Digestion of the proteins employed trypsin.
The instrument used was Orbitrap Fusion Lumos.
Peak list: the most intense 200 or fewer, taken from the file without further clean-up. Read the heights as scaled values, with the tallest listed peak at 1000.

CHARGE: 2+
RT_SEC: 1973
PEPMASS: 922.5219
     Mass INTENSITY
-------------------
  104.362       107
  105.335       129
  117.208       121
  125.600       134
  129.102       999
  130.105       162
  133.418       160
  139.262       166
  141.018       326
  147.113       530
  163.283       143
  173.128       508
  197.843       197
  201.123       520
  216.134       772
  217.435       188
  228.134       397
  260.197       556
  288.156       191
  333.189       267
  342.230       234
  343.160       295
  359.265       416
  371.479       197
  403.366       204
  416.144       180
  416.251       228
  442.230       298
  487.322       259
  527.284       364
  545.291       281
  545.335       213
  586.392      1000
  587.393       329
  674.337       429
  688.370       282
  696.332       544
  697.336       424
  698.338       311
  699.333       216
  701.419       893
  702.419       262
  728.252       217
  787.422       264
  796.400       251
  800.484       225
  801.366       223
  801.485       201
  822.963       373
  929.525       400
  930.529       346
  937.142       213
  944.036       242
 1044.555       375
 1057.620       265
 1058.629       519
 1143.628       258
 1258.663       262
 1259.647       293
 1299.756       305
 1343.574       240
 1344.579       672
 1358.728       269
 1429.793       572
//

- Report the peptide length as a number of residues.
  16 amino acid residues.

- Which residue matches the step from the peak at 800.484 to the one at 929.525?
  gap=129.041; residue=glutamate (E); residue mass=129.043

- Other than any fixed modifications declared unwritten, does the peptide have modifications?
  No modifications to list.

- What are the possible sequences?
    SLSKEELKEVDVQVLK	firm

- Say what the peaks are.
  129.102: y1-H2O | 130.105: y1-H2O 13C | 147.113: y1 | 173.128: a2 | 201.123: b2 | 216.134: int(SK) | 228.134: int(VQ) | 260.197: y2 | 288.156: b3 | 343.160: int(DVQ) | 359.265: y3 | 416.251: b4 | 442.230: int(VDVQ) | 487.322: y4 | 527.284: b5-H2O | 545.291: b5 | 586.392: y5 | 587.393: y5 13C | 674.337: b6 | 701.419: y6 | 702.419: y6 13C | 787.422: b7 | 800.484: y7 | 801.485: y7 13C | 929.525: y8 | 930.529: y8 13C | 1044.555: b9 | 1057.620: y9 | 1143.628: b10 | 1258.663: b11 | 1299.756: y11

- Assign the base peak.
  Identity of m/z 586.392: y5 - the last 5 residues (VQVLK), charge 1+.

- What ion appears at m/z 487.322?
  The signal at m/z 487.322 is annotated y4: the last 4 residues (QVLK), charge 1+.

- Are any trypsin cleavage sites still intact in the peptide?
  Missed cleavage count: 2; located after K4 and K8.

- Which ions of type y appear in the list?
  y1, y2, y3, y4, y5, y6, y7, y8, y9 and y11.